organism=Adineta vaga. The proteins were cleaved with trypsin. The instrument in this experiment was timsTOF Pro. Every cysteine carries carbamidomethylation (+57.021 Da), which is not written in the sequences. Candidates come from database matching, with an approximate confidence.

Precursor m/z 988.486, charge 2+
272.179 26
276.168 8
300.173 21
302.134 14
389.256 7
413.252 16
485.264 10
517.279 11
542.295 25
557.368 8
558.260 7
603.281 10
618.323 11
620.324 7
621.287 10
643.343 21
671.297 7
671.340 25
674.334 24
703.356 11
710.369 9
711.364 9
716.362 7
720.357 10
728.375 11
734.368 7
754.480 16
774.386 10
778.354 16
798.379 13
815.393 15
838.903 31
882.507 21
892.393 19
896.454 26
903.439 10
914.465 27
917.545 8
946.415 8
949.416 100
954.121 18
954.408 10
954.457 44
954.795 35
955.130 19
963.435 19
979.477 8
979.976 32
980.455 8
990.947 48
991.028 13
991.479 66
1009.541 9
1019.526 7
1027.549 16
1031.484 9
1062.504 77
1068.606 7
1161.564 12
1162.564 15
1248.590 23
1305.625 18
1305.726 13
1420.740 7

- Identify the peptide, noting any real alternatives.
  WLLEEGSVLGNCNDITR
How sure: 99%

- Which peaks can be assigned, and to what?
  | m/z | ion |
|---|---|
| 272.179 | a2 |
| 276.168 | y2 |
| 300.173 | b2 |
| 389.256 | y3 |
| 413.252 | b3 |
| 485.264 | LLEE internal |
| 542.295 | b4 |
| 618.323 | y5 |
| 643.343 | a5 |
| 671.340 | b5 |
| 728.375 | b6 |
| 778.354 | y6 |
| 815.393 | b7 |
| 838.903 | y15(2+) |
| 892.393 | y7 |
| 896.454 | b8-H2O |
| 914.465 | b8 |
| 949.416 | y8 |
| 979.477 | p-H2O(2+) |
| 979.976 | p-NH3(2+) |
| 1009.541 | b9-H2O |
| 1027.549 | b9 |
| 1062.504 | y9 |
| 1161.564 | y10 |
| 1162.564 | y10 13C |
| 1248.590 | y11 |
| 1305.625 | y12 |

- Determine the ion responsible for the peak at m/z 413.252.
  The signal at m/z 413.252 corresponds to b3, namely the first 3 residues (WLL), charge 1+.